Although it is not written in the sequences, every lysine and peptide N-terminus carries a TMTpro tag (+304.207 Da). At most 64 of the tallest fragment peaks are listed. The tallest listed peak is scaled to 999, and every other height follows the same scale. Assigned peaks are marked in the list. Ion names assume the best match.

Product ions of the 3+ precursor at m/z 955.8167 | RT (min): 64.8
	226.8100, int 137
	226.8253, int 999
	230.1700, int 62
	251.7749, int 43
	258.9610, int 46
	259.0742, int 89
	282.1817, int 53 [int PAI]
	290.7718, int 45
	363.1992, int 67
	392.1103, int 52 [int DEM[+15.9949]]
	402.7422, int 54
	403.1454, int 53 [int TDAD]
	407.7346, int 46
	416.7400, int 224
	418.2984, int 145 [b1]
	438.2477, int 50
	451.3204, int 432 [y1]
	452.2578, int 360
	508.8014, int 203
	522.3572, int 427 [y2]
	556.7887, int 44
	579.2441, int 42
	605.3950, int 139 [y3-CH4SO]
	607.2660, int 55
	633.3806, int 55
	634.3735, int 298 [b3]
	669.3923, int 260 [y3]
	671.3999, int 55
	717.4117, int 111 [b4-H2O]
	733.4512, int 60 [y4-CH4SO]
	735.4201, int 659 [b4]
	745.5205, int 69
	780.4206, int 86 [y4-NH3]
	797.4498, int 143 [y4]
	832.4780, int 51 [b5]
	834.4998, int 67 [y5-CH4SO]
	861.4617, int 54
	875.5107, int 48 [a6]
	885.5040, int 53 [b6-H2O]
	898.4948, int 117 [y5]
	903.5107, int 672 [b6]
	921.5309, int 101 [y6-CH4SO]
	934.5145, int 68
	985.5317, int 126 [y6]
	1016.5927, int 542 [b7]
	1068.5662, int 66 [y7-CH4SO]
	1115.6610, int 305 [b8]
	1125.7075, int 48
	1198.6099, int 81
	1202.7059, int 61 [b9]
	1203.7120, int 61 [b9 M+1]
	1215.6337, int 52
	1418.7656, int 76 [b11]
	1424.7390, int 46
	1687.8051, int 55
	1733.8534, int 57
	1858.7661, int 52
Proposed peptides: {"LTDTPAIVSTDADEM[+15.9949]STQM[+15.9949]AK": "99%"}
Formula: C107[13C]14H203N25[15N]4O45S2 | Calculated mass: 2864.4280 Da | Intensity explained: 62% | Bonds covered: 15 of 20 | Precursor neutral mass: 2864.428 Da | Order not fixed by the main ion series: T2-D3, T10-D11, A12-M15

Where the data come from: For digestion, trypsin was used. The mass spectrometer used for acquisition was Orbitrap Fusion Lumos.